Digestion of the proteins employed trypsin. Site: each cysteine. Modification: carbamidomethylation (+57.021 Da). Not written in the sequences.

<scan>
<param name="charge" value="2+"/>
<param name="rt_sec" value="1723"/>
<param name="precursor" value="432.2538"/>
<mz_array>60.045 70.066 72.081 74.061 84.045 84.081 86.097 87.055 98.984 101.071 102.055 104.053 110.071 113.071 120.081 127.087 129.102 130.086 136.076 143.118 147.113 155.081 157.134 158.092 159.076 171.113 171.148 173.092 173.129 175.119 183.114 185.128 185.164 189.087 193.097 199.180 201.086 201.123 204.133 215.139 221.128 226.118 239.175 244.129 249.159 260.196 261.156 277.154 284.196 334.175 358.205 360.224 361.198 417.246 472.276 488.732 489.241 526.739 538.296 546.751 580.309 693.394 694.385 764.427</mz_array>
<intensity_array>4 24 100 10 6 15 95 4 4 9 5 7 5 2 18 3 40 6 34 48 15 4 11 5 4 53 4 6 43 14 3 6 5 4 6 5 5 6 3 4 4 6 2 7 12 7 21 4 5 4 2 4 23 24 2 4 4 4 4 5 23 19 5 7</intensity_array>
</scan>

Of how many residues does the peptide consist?
The peptide is 8 residues long.

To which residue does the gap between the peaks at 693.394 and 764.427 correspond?
The match is alanine (A): gap 71.033, residue mass 71.037.

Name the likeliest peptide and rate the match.
VALYGVNK (99%)

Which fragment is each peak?
- Imm-V, 72.081
- Imm-K-17, 84.081
- Imm-L/I, 86.097
- Imm-N, 87.055
- y1-18, 129.102
- y1-17, 130.086
- Imm-Y, 136.076
- a2, 143.118
- y1, 147.113
- int AL-28, 157.134
- b2, 171.113
- int AL, 185.128
- y2-17, 244.129
- int LY-28, 249.159
- y2, 261.156
- int LY, 277.154
- b3, 284.196
- int LYG, 334.175
- y3, 360.224
- y4, 417.246
- y5, 580.309
- y6, 693.394
- y7, 764.427

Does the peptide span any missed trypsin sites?
Zero.